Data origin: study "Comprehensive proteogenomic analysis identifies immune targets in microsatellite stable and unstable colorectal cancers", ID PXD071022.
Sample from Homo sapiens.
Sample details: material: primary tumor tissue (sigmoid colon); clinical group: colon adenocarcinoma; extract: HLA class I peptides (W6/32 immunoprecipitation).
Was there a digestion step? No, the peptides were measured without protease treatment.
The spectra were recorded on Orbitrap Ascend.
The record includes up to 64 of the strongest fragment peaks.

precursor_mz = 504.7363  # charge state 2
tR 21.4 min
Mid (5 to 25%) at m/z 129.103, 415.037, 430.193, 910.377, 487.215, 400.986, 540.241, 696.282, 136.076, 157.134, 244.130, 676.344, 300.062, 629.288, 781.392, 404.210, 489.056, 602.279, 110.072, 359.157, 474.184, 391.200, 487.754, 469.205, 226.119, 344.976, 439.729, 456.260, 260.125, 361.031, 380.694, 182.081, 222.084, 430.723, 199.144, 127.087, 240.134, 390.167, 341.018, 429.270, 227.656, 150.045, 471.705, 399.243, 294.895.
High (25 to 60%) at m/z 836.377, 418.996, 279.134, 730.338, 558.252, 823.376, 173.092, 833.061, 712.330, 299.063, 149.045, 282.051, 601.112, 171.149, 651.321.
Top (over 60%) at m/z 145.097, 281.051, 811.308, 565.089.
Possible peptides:
1. TAADDKQPY 99%
PTMs: none
Molecular formula: C43H65N11O17
Monoisotopic mass: 1007.4560 Da
Share of listed intensity explained: 33%
Backbone bonds with an ion: 7 of 8
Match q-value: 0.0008
From protein: High mobility group protein B1 (HMGB1, P09429)
Observed mass: 1007.458 Da
Order not fixed by the main ion series: T1-A2
Peaks accounted for: a(2) = 145.097 | y(7) = 836.377 | y(2) = 279.134 | b(7) = 730.338 | b(2) = 173.092 | b(7)-18 = 712.330 | ADDK internal = 430.193 | DDKQ internal = 487.215 | immonium Y = 136.076 | b(3) = 244.130 | b(6) = 602.279 | b(4) = 359.157 | b(5) = 474.184 | b(3)-18 = 226.119 | y(1) = 182.081 | y(3)-17 = 390.167
Another precursor seems to contribute: VVDNGSGMCK (2+, m/z 505.23): b(2) = 199.144 | b(7) = 629.288 | y(7) = 696.282 | y(8) = 811.308 | y(9) = 910.377